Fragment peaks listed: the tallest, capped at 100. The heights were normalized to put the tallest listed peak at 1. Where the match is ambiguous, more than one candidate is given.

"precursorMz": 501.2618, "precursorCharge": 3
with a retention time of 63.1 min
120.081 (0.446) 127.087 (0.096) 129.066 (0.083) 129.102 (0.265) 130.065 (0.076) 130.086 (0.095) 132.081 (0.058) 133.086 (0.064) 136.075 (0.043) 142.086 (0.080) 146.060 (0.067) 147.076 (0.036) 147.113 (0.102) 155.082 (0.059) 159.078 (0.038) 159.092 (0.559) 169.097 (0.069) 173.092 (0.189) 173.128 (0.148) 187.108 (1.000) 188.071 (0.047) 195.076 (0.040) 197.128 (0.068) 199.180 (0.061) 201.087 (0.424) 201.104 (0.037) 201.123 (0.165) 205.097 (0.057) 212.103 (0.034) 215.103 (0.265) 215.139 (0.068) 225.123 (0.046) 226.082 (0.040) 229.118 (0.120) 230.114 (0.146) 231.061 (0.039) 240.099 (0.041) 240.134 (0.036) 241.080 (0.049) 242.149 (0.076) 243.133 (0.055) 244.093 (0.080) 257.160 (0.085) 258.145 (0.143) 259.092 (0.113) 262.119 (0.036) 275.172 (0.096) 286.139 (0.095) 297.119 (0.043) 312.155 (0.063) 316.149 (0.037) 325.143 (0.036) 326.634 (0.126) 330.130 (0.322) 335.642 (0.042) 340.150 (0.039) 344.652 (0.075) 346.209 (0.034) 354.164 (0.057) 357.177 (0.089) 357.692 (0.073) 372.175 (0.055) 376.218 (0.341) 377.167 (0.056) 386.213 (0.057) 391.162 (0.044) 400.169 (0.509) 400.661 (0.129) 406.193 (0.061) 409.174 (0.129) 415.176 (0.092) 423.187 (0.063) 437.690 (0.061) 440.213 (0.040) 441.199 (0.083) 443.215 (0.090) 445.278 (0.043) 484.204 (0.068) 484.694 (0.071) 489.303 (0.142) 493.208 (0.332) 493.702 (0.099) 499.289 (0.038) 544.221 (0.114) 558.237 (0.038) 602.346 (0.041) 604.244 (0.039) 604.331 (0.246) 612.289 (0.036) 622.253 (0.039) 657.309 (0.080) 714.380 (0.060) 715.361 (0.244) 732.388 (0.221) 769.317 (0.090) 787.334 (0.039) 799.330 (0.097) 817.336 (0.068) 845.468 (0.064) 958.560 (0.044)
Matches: {"DVAEELIQDITQK": "confident, 99%"}
Calculated monoisotopic mass: 1500.7672 Da
Precursor error: -2.4 ppm
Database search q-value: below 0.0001
Protein match: Ezrin (Ezr, P26040)
Peptide ends: one end was not made by the enzyme
Order not fixed by the main ion series: D1-V2
Marked peaks: 129.102 (y1-H2O+); 130.086 (y1-NH3+); 147.113 (y1+); 187.108 (a2+); 215.103 (b2+); 257.160 (y2-H2O+); 258.145 (a3+); 275.172 (y2+); 286.139 (b3+); 330.130 (int. AEE); 354.164 (int. EEL-H2O); 357.177 (int. IQD); 357.692 (y6-H2O++); 372.175 (int. EEL); 376.218 (y3+); 415.176 (b4+); 443.215 (int. AEEL); 489.303 (y4+); 544.221 (b5+); 604.331 (y5+); 657.309 (b6+); 714.380 (y6-H2O+); 715.361 (y6-NH3+); 732.388 (y6+); 845.468 (y7+); 958.560 (y8+)

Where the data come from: Taxonomy: Mus musculus. Sample details: material: kidney mitochondrial membranes; genotype: Ndufs4 knockout (-/-); health: Leigh syndrome model; time: age 4-5 weeks. Proteolysis: trypsin. Setup: Q Exactive HF, HCD.